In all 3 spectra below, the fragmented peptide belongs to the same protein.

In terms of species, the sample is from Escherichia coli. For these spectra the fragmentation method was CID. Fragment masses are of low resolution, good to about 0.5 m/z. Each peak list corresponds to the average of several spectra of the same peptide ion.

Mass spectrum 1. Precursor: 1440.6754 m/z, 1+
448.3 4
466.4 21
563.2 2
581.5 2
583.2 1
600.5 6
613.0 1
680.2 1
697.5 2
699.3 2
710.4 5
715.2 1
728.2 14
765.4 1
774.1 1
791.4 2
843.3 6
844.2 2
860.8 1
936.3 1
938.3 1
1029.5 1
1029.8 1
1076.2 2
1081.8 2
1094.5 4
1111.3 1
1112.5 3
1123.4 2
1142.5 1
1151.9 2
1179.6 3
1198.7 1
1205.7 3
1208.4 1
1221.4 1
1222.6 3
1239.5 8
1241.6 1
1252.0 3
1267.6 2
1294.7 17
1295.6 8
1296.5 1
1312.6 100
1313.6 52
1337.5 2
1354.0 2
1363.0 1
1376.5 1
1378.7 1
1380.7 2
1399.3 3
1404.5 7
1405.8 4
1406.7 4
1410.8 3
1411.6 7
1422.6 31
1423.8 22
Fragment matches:
mz,ion
466.4,y3
728.2,y5
1239.5,y10
1294.7,b11
1295.6,b11+i
1422.6,parent-18
Matches:
* SNPLGEDFDYRK (near certain)

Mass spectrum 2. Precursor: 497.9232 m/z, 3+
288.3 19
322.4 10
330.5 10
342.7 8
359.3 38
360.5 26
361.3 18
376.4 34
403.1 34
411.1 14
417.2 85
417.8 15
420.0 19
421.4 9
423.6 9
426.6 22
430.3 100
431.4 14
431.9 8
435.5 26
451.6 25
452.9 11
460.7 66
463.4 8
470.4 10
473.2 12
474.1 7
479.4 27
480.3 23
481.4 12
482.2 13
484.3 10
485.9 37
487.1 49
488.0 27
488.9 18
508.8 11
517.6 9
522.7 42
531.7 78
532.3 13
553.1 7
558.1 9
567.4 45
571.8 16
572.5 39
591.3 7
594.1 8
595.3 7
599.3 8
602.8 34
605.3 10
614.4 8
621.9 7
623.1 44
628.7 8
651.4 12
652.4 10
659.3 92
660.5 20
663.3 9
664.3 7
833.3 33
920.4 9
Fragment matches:
mz,ion
288.3,y2
330.5,y7^2
359.3,y3
417.2,b8^2
430.3,y4
431.4,y4+i
435.5,y9^2
460.7,b9^2
484.3,y5-17
531.7,b11^2
567.4,b12^2
571.8,y12^2
572.5,y6
602.8,b13^2
605.3,b6-18
623.1,b6
659.3,b14^2 or y7
833.3,b8
920.4,b9
Matches:
* PDHSGEPLSAAAAIR (near certain)

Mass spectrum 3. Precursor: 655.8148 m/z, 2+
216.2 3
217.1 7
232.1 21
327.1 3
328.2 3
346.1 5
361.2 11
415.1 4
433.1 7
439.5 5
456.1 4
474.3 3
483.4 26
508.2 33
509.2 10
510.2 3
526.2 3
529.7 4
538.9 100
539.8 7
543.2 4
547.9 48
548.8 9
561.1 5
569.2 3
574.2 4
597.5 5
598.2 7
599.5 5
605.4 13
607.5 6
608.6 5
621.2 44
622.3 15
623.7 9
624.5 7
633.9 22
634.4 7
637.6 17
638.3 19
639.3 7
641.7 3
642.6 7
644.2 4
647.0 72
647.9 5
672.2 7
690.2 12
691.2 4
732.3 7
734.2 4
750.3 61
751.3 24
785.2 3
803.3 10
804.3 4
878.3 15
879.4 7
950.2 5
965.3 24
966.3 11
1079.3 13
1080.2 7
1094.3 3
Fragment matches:
mz,ion
217.1,b2
232.1,y2
346.1,b3
361.2,y3
415.1,b4-18
433.1,b4
483.4,y8^2
508.2,y4
509.2,y4+i
538.9,y9-18^2
543.2,b5-18
547.9,y9^2
561.1,b5
605.4,y10^2
621.2,y5
622.3,y5+i
647.0,parent-18^2
672.2,b6-18
690.2,b6
691.2,b6+i
732.3,y6-18
750.3,y6
751.3,y6+i
785.2,b7-18
803.3,b7
804.3,b7+i
878.3,y7
879.4,y7+i
965.3,y8
966.3,y8+i
1079.3,b9
1080.2,b9+i
Matches:
* TDESKELFEGR (near certain)

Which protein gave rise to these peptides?
Catalase-peroxidase (katG, P13029).

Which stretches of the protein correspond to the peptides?
SNPLGEDFDYRK (53-64), PDHSGEPLSAAAAIR (232-246), TDESKELFEGR (656-666).

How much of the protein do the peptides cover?
That is 38 of 726 residues, so 5%.